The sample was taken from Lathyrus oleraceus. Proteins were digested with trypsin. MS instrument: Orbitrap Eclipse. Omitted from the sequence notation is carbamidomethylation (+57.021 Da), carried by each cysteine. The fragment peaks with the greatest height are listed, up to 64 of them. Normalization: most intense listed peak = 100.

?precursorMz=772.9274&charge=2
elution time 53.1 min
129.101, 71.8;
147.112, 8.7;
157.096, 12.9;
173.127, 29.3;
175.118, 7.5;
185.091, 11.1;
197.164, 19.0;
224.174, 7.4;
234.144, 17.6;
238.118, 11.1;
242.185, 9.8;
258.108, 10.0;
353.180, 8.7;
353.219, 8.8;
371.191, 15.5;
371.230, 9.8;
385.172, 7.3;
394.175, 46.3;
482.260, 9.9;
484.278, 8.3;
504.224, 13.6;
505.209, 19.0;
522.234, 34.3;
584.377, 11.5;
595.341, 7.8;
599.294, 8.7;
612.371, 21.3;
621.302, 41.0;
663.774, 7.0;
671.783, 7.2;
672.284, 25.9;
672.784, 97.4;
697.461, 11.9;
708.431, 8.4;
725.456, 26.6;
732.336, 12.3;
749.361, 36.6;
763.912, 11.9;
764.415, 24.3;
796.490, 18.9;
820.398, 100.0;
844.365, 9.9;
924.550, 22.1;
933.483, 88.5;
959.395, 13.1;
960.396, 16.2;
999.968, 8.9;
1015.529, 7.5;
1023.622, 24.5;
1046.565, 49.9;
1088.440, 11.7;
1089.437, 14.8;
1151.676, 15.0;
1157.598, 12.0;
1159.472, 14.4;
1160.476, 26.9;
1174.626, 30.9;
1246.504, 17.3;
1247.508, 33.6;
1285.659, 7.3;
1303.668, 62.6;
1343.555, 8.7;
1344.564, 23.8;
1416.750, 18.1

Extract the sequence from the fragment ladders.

Precursor m/z 772.9274, charge 2+, neutral mass 1543.840 Da.

The y series is read from the C-terminus and starts from water plus a proton (19.018):
y1 147.112: +128.094 = K
y2 234.144: +87.032 = S
y3 394.175: +160.031 = C(+57.02)
y4 522.234: +128.059 = Q
y5 621.302: +99.068 = V
y6 749.361: +128.059 = Q
y7 820.398: +71.037 = A
y8 933.483: +113.085 = L/I
y9 1046.565: +113.082 = L/I
y10 1174.626: +128.061 = Q
y11 1303.668: +129.042 = E
y12 1416.750: +113.082 = L/I
Intact peptide (MH+) less the final y ion: 128.10 = K

b series from the N-terminal end, starting value H+ (1.007):
b2 242.185: +241.178 = a gap that may be K + L/I (this step gives no order)
b3 371.230: +129.045 = E
b5 612.371: +241.141 = a gap that may be L/I + Q (this step gives no order)
b6 725.456: +113.085 = L/I
b7 796.490: +71.034 = A
b8 924.550: +128.060 = Q
b9 1023.622: +99.072 = V
b10 1151.676: +128.054 = Q
MH+ less water exceeds the last b ion by 375.16, corresponding to an unassigned stretch

Assigned peptide KIEQLLAQVQCSK, theoretical mass 1543.839 Da. The mass differences alone cannot distinguish L from I.

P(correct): 0.99
Marked peaks: 147.11 y1 +K, 234.14 y2 +S, 394.18 y3 +C, 522.23 y4 +Q, 621.30 y5 +V, 749.36 y6 +Q, 820.40 y7 +A, 933.48 y8 +L, 1046.57 y9 +L, 1174.63 y10 +Q, 1303.67 y11 +E, 1416.75 y12 +I, 242.19 b2 +KI, 371.23 b3 +E, 612.37 b5 +QL, 725.46 b6 +L, 796.49 b7 +A, 924.55 b8 +Q, 1023.62 b9 +V, 1151.68 b10 +Q, 129.10 y1-H2O, 504.22 y4-H2O, 505.21 y4-NH3, 732.34 y6-NH3, 1157.60 y10-NH3, 1285.66 y11-H2O, 224.17 b2-H2O, 353.22 b3-H2O, 482.26 b4-NH3, 595.34 b5-NH3, 708.43 b6-NH3, 584.38 a5, 697.46 a6, 764.42 precursor-NH3++, 258.11 int(EQ), 353.18 int(IEQ-H2O), 371.19 int(IEQ), 484.28 int(IEQL)